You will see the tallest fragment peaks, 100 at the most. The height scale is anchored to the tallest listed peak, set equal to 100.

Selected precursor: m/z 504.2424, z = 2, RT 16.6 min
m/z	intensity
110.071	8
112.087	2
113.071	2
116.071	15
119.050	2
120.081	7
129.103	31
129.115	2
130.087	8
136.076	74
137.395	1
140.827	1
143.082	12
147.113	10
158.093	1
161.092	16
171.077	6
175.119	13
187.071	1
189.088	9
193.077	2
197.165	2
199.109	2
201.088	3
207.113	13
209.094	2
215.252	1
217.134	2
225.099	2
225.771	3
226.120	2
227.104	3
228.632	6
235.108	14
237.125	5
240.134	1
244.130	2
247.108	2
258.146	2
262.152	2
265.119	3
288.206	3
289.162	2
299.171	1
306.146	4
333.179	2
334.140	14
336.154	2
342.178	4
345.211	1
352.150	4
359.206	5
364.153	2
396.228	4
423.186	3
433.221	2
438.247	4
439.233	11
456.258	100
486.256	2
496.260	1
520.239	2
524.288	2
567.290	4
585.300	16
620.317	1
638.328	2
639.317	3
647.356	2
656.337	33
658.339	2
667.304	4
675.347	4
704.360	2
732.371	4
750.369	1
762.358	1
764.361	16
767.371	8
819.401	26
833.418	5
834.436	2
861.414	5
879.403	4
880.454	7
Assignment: STYAEPPSR (confidence 99%)
Modifications: none
Error: -1.7 ppm
Intensity explained: 66%
Cleavages seen: 7 of 8
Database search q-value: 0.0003
Order not shown by the fragments: S1-T2
Annotated peaks: 175.119 [y1], 262.152 [y2], 359.206 [y3], 456.258 [y4], 228.632 [y4(2+)], 585.300 [y5], 656.337 [y6], 819.401 [y7], 189.088 [b2], 352.150 [b3], 423.186 [b4], 158.093 [y1-NH3], 342.178 [y3-NH3], 438.247 [y4-H2O], 439.233 [y4-NH3], 567.290 [y5-H2O], 638.328 [y6-H2O], 639.317 [y6-NH3], 171.077 [b2-H2O], 334.140 [b3-H2O], 161.092 [a2], 199.109 [EP-CO internal], 201.088 [AE internal], 207.113 [YA-CO internal], 209.094 [EP-H2O internal], 227.104 [EP internal], 235.108 [YA internal], 237.125 [TY-CO internal], 247.108 [TY-H2O internal], 265.119 [TY internal], 336.154 [TYA internal], 364.153 [YAE internal], 112.087 [immonium R-NH3], 129.115 [immonium R], 136.076 [immonium Y]

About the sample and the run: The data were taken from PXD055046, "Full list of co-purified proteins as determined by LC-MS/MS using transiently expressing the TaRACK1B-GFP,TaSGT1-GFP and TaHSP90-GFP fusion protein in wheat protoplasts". Organism: Triticum aestivum. Sample details: material: protoplasts; genotype: transient expression of TaSGT1-GFP; treatment: bait TaSGT1-GFP; time: 16 h after transfection; extract: immunoprecipitation eluate. Proteins were cut into peptides with trypsin. MS/MS fragmentation: HCD.